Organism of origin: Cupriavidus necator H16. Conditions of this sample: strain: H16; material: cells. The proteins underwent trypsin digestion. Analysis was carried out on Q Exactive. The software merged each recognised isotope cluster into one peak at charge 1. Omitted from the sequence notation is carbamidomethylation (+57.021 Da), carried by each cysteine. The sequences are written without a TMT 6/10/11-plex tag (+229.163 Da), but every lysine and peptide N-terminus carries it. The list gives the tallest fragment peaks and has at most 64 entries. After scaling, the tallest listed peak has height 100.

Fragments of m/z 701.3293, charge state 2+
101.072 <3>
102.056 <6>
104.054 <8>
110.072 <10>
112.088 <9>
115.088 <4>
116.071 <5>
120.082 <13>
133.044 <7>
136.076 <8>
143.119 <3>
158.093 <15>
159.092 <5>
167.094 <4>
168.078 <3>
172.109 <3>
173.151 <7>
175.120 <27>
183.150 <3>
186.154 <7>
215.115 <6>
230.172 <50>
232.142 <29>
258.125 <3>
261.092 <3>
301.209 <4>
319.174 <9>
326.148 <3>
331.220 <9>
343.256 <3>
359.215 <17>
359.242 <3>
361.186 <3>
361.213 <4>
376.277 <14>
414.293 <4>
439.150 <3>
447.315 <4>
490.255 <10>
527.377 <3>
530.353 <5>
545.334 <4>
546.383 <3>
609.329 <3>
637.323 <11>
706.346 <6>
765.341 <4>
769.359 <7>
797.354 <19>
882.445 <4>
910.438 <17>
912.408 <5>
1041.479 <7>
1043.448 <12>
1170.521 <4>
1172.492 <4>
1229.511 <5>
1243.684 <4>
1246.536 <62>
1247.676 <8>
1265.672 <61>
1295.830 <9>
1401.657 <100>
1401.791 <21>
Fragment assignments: 175.12 y1+ +R; 232.14 y2+ +G; 361.19 y3+ +E; 765.34 y6+ +CLM; 912.41 y7+ +F; 1043.45 y8+ +M; 359.22 b1+ +E; 490.26 b2+ +M; 637.32 b3+ +F; 797.35 b4+ +C; 910.44 b5+ +L; 1041.48 b6+ +M; 1170.52 b7+ +E; 158.09 y1-NH3+; 215.12 y2-NH3+; 331.22 a1+; 609.33 a3+; 769.36 a4+; 882.45 a5+; 1401.66 p+; 439.15 internal MFC; 102.06 immonium E; 104.05 immonium M; 112.09 immonium R-NH3; 120.08 immonium F; 133.04 immonium C(cam); 230.17 tag ion
Assignment: EMFCLMEGR (99%)
PTMs: only the fixed ones; Calculated mass: 1400.6454 Da; Precursor error: -0.9 ppm; Cleavages seen: 8 of 8; Source protein: Hydrogenase (PHG065, Q7WXQ3); Protein positions: 195-203; Species: Cupriavidus necator; Stretches of unproven order: none